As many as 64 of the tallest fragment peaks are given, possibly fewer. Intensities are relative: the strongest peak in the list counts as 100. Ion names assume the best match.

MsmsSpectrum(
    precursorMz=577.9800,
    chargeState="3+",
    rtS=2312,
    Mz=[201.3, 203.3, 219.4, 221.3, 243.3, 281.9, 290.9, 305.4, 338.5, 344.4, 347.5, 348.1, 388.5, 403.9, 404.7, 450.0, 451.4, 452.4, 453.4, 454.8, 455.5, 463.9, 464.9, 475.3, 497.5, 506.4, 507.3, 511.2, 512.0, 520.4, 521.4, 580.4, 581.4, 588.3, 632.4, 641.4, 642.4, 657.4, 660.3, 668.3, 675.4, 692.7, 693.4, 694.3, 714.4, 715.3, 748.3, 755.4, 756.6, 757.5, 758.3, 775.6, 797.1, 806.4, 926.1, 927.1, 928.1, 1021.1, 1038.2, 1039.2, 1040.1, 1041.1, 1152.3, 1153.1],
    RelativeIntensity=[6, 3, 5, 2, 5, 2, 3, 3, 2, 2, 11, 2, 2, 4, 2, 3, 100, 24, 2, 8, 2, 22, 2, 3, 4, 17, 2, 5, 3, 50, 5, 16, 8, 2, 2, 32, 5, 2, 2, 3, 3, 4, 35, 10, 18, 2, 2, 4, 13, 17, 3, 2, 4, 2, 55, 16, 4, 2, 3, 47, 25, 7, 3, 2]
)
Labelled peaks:
| m/z | ion |
|---|---|
| 290.9 | y2++ |
| 347.5 | y3++ |
| 403.9 | y4++ |
| 451.4 | y1 |
| 452.4 | y1 M+1 |
| 454.8 | b5-H2O++ |
| 463.9 | b5++ |
| 511.2 | b6-H2O++ |
| 520.4 | b6++ |
| 580.4 | y2 |
| 581.4 | y2 M+1 |
| 668.3 | b3 |
| 675.4 | y3-H2O |
| 693.4 | y3 |
| 694.3 | y3 M+1 |
| 806.4 | y4 |
| 926.1 | b5 |
| 927.1 | b5 M+1 |
| 1039.2 | b6 |
| 1040.1 | b6 M+1 |
First choice: [+304.2054]-M[+15.9949]TDEEILEK[+304.2054] (prob. 99%)
Mass error: -2.3 ppm
Matched intensity: 68%
Backbone bonds with an ion: 5 of 8
Source protein: Serine/threonine-protein kinase PAK 3 (Pak3, Q62829)
Observed mass: 1730.918 Da

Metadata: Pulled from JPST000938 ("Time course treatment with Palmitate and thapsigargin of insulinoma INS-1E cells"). The sample comes from Rattus rattus. Recorded for this sample: material: INS-1E insulinoma cells; strain: INS-1E. The digesting enzyme was trypsin. Instrument and fragmentation method: LTQ Orbitrap Velos, CID. MS2 resolution: low (0.5 m/z tolerance).